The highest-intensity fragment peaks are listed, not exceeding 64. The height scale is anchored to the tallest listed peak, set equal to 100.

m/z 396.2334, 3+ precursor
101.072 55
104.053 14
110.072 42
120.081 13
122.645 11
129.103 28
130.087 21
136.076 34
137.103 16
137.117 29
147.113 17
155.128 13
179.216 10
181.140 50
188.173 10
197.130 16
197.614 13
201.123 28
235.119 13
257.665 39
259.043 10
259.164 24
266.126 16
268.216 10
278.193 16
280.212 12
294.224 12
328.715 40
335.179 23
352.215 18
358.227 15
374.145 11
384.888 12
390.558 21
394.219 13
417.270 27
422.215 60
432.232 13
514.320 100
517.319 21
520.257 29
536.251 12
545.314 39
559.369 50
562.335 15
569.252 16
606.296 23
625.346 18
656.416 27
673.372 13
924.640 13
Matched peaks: 181.140 (y1 +R[Label:13C(6)]) | 280.212 (y2 +V) | 417.270 (y3 +H) | 514.320 (y4 +P) | 257.665 (y4++) | 335.179 (b3 +DGR[Label:13C(6)]) | 432.232 (b4 +P) | 545.314 (b5 +L) | 673.372 (b6 +Q) | 625.346 (y5-NH3) | 517.319 (a5) | 390.558 (p-NH3+++) | 101.072 (imm(Q)) | 110.072 (imm(H))
First choice: DGR[Label:13C(6)]PLQPHVR[Label:13C(6)]
Est. probability: 99%
Formula: C38[13C]12H83N19O14; Calculated mass: 1185.6769 Da; Mass error: +1.2 ppm; Intensity explained: 40%; Protein match: Echinoderm microtubule-associated protein-like 4 (EML4, Q9HC35); Residues: 335-344; Taxon: Homo sapiens

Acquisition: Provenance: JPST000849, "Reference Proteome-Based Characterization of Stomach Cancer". Sample origin: Homo sapiens. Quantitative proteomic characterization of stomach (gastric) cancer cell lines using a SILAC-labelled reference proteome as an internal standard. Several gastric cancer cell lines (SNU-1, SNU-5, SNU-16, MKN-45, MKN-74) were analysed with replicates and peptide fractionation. The sample: strain: SNU-16; material: cells; health: stomach cancer; fraction: fraction 6. Proteins were proteolysed with trypsin. The measurements used Q Exactive as the mass spectrometer and HCD for fragmentation.